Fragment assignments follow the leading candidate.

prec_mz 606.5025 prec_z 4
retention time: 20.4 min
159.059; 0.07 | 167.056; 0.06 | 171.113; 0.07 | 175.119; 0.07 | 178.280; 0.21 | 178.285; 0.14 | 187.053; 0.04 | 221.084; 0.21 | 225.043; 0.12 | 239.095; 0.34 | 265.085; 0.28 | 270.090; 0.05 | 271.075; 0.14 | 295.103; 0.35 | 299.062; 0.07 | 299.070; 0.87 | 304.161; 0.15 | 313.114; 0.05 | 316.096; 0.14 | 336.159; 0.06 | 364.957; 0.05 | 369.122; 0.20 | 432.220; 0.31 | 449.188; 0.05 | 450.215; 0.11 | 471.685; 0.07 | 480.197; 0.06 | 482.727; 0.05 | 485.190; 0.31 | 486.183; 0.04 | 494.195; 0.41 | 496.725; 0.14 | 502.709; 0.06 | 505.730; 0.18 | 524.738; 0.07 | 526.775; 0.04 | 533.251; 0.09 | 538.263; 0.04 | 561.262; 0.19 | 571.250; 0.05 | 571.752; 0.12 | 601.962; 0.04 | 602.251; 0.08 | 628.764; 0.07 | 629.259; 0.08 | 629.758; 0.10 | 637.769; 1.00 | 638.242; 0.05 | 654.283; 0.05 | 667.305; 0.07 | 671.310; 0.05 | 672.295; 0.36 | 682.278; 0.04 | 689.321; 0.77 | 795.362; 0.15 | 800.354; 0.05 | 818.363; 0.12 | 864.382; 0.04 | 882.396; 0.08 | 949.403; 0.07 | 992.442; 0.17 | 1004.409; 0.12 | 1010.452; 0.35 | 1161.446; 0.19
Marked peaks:
b2 171.113
y1 175.119
y2 304.161
y5-H2O 2+ 336.159
y3 432.220
b10-H2O 2+ 496.725
b10 2+ 505.730
b5 538.263
y4 561.262
prec-NH3 4+ 602.251
b6 667.305
y5-H2O 671.310
y5-NH3 672.295
y5 689.321
b8 795.362
y6-H2O 800.354
y6 818.363
b9-H2O 864.382
b9 882.396
b10-H2O 992.442
b10 1010.452
Possible peptides: {"IGETHEGASQM(+15.99)DWM(+15.99)EQEQER": "medium", "IGETHEGASQMDW(+15.99)M(+15.99)EQEQER": "very low", "IGETHEGASQM(+15.99)DW(+15.99)MEQEQER": "very low"}
Source protein: Elongation factor G (fusA, P80868)
Location: 40-59

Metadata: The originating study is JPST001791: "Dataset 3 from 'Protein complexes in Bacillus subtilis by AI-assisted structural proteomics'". Derived from Bacillus subtilis subsp. subtilis str. 168. Sample details: strain: 168; material: cells, soluble proteome; treatment: in-cell crosslinking with DSSO; extract: crosslinked peptides enriched by cation exchange and size exclusion chromatography. Digestion: trypsin. Acquisition was done on Orbitrap Fusion Lumos.